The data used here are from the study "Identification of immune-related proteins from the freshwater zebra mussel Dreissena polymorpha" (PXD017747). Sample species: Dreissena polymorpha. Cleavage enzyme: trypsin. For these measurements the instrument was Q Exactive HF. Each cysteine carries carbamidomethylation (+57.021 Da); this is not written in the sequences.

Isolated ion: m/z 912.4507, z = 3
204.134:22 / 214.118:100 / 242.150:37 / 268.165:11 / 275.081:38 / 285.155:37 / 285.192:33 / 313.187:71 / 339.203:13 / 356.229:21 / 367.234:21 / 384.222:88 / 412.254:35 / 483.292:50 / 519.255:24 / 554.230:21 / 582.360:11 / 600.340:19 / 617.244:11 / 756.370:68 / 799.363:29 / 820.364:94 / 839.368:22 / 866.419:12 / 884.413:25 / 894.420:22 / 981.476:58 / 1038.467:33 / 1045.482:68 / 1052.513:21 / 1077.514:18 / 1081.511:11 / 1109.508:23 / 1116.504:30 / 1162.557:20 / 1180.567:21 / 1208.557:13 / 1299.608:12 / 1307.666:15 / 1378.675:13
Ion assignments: 204.134 is y2, 519.255 is y4, 820.364 is y7, 1045.482 is y9, 1116.504 is y10, 214.118 is b3, 313.187 is b4, 384.222 is b5, 483.292 is b6, 582.360 is b7, 1378.675 is b14, 756.370 is y7-64, 981.476 is y9-64, 1052.513 is y10-64, 1180.567 is y11-64, 285.192 is a4, 356.229 is a5, 242.150 is LQ internal
Best hit: AAAVAVVAGDEWTHLQAPQPGM(ox)WEGK
Confidence: 0.90
Other candidates: none close
Elemental formula: C122H183N33O37S; Explained intensity: 64%; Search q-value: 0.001; Source protein: Transglutaminase-like domain-containing protein (DPMN_165243, A0A9D4EVQ6); Location: 1240-1265; Protein's organism: Dreissena polymorpha; Measured neutral mass: 2734.330 Da; Residues the ladder does not order: A8-H14, L15-Q16, P18-Q19, P20-M22, W23-E24, G25-K26